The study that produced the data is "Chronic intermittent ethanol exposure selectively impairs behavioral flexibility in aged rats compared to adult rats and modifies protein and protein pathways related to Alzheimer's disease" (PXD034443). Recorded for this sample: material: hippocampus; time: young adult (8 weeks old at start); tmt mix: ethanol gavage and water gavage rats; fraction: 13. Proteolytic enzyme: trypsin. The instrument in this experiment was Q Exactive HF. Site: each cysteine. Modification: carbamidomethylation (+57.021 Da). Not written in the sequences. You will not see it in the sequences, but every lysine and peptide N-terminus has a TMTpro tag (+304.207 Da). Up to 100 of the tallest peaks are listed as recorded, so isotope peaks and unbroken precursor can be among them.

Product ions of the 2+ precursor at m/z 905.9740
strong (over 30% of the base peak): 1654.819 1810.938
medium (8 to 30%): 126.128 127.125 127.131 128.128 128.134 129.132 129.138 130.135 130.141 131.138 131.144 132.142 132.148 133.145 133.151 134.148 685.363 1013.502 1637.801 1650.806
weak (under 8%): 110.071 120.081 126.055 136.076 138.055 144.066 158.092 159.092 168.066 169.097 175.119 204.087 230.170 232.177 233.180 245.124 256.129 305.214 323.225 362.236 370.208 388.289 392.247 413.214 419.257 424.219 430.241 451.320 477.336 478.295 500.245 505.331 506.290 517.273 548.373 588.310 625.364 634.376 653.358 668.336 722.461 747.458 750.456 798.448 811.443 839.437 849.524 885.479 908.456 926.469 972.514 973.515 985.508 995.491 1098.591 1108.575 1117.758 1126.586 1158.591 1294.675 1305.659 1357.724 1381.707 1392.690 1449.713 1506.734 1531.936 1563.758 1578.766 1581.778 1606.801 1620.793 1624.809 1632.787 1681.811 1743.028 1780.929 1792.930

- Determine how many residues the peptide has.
  Its length is 15 residues.

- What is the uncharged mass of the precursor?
  Result 1809.933 Da; calc: (m/z − 1.00728) × 2.

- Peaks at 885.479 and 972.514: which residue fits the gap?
  The gap amounts to 87.035; the matching residue is serine (S) at residue mass 87.032.

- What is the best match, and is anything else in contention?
  #1 GGSFWSSIPASPASR (confidence 0.99)

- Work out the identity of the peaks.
  120.081 F immonium, 126.128 tag reporter, 127.125 tag reporter, 127.131 tag reporter, 128.128 tag reporter, 128.134 tag reporter, 129.132 tag reporter, 129.138 tag reporter, 130.135 tag reporter, 130.141 tag reporter, 131.138 tag reporter, 131.144 tag reporter, 132.142 tag reporter, 132.148 tag reporter, 133.145 tag reporter, 133.151 tag reporter, 134.148 tag reporter, 158.092 y1-17, 159.092 W immonium, 175.119 y1, 245.124 y2-17, 256.129 PAS internal, 305.214 intact tag, 362.236 b1, 413.214 y4-17, 419.257 b2, 424.219 PASPA internal, 430.241 y4, 478.295 a3, 500.245 y5-17, 506.290 b3, 517.273 y5, 588.310 y6, 625.364 a4, 653.358 b4, 668.336 y7-17, 685.363 y7, 798.448 y8, 811.443 a5, 839.437 b5, 885.479 y9, 908.456 b6-18, 926.469 b6, 972.514 y10, 973.515 y10 isotope, 985.508 a7, 995.491 b7-18, 1013.502 b7, 1098.591 a8, 1108.575 b8-18, 1126.586 b8, 1158.591 y11, 1294.675 b10, 1305.659 y12, 1381.707 b11, 1392.690 y13, 1449.713 y14, 1810.938 p

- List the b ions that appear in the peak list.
  b1, b2, b3, b4, b5, b6, b7, b8, b10 and b11.